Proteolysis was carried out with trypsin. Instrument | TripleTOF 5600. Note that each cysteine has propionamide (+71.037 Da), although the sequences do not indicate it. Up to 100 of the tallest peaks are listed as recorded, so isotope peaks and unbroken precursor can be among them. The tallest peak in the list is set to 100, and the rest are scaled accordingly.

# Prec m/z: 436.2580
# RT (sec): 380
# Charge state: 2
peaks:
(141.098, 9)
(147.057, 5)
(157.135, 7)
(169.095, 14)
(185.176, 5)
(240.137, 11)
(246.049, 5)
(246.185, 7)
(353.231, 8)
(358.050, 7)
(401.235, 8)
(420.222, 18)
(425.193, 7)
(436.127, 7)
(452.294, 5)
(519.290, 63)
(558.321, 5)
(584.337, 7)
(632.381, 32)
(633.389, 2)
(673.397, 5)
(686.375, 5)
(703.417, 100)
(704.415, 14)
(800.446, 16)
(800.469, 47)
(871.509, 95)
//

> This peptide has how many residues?
A total of 8 residues.

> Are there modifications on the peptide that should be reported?
None to report.

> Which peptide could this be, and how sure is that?
* APAIVCVK [confident, 99%]

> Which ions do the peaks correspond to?
169.095 [b(2)], 240.137 [b(3)], 246.185 [y(2)], 420.222 [y(3)], 452.294 [b(5)], 519.290 [y(4)], 632.381 [y(5)], 633.389 [y(5) M+1], 703.417 [y(6)], 704.415 [y(6) M+1], 800.469 [y(7)], 871.509 [p]

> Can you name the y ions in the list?
y2, y3, y4, y5, y6 and y7.

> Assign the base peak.
At m/z 703.417 the ion is y(6), which denotes the last 6 residues (AIVCVK), charge 1+.